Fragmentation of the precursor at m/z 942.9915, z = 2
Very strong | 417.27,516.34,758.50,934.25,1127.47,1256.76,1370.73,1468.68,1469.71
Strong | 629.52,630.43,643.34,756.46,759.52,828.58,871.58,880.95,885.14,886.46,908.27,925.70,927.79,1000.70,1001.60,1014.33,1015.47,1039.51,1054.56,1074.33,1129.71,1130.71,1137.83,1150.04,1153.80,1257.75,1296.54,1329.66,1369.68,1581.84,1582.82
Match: [+42.0106]-AEASLELEELEIVLER
Estimated probability: 99%
Calculated monoisotopic mass: 1883.9728 Da | Mass error: -2.3 ppm | Bonds covered: 10 of 15
Peak labels: 417.27 -> y3, 516.34 -> y4, 629.52 -> y5, 643.34 -> b6, 756.46 -> b7, 758.50 -> y6, 759.52 -> y6 13C, 871.58 -> y7, 886.46 -> y15++, 934.25 -> precursor-H2O++, 1000.70 -> y8, 1001.60 -> y8 13C, 1014.33 -> b9, 1015.47 -> b9 13C, 1127.47 -> b10, 1129.71 -> y9, 1130.71 -> y9 13C, 1256.76 -> b11, 1257.75 -> b11 13C, 1369.68 -> b12, 1468.68 -> b13, 1469.71 -> b13 13C, 1581.84 -> b14

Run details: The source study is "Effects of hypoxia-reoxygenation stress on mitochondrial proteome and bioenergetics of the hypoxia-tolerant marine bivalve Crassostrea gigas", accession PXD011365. The sample derives from Magallana gigas. Recorded for this sample: material: gill mitochondria; extract: phosphoprotein-enriched mitochondrial proteins. The protein sample was treated with trypsin for digestion. The technique used to fragment the peptides was CID. Fragment masses are of low resolution, good to about 0.5 m/z.